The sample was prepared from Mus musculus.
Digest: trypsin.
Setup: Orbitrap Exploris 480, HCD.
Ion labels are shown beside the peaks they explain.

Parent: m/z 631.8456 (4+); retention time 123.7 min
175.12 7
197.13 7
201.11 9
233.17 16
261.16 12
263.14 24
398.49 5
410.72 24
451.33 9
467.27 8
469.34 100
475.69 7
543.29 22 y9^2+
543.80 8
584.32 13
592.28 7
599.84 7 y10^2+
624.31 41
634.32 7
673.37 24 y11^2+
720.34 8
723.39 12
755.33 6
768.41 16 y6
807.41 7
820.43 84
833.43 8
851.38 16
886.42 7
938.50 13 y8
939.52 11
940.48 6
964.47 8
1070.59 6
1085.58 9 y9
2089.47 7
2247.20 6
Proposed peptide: LSQLKDFSFLFLFGIHEQVQK (prob. 90%)
Theoretical neutral mass: 2523.3526 Da
Mass error: +0.3 ppm
Precursor neutral mass: 2523.353 Da
Residues whose order the peaks leave open: L1-L10, G14-I15, H16-K21